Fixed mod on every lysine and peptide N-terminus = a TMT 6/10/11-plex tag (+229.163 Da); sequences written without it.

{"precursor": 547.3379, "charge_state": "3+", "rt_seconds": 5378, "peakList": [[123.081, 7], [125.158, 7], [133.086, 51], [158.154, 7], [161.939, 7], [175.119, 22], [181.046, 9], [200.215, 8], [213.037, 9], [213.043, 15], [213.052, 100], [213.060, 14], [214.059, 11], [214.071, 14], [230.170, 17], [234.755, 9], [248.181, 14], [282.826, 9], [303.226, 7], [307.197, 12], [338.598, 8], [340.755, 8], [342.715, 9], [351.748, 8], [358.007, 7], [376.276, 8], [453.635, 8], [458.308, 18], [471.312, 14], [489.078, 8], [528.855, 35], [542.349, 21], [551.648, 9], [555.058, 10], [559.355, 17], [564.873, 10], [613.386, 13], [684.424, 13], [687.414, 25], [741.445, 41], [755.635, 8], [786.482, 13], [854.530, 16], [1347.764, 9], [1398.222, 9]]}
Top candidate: LQAAAGLVQTVLAR
Confidence in the match: 99%
Modified residues: only the fixed ones | Molecular formula: C70[13C]4H131N20[15N]O20 | Monoisotopic mass: 1638.9984 Da | Bond coverage: 10 of 13 | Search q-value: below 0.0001 | Protein: Proline rich basic protein 1 (PROB1, F6PI64) | Protein's organism: Equus caballus | Neutral mass: 1638.992 Da | Order not shown by the fragments: L1-Q2, V11-A13
Peak identities: 175.119 = y1 | 230.170 = cleaved tag | 458.308 = y4 | 471.312 = b2 | 542.349 = b3 | 559.355 = y5 | 613.386 = b4 | 684.424 = b5 | 687.414 = y6 | 741.445 = b6 | 786.482 = y7 | 854.530 = b7

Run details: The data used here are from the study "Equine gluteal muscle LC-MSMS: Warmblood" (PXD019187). The biological source of the sample is Equus caballus. Experimental condition: strain: Warmblood; material: gluteus medius muscle; mixed groups: myofibrillar myopathy and control horses in one TMT10 set; extract: RIPA buffer protein extract, tryptic peptides. Enzyme: trypsin. Data acquired on Q Exactive HF.